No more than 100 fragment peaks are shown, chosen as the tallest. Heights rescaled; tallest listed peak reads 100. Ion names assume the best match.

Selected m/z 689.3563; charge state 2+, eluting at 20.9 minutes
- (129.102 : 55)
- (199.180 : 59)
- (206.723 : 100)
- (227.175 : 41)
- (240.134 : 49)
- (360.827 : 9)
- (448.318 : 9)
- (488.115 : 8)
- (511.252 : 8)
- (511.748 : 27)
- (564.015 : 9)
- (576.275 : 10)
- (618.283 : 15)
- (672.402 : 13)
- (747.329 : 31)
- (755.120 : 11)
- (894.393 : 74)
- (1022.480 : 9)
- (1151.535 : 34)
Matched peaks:
ion	m/z
y6	618.283
y7	747.329
y8	894.393
y9	1022.480
y9 2+	511.748
y10	1151.535
y10 2+	576.275
b2	227.175
a2	199.180
Candidate: IIEKFEGEGARE (0.90)
PTMs: none
Monoisotopic mass: 1376.6936 Da
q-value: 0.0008
Source protein: Large ribosomal subunit protein uL18 (rpl18, Q9HH80)
Precursor neutral mass: 1376.698 Da
Residues whose order the peaks leave open: G7-E12

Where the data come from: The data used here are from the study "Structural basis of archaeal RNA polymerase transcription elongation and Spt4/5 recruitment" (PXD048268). The biological material was derived from Pyrococcus furiosus. Recorded for this sample: material: His-tag affinity eluate from cell lysate; genotype: His-tagged rpoD (RNA polymerase subunit D); treatment: pulldown bait: His-tagged RNA polymerase; time: 12 hours growth; medium: half-strength SME with yeast extract, peptone, pyruvate; setting: 95 °C, anaerobic. Protease: trypsin. Acquisition was done on Q Exactive HF.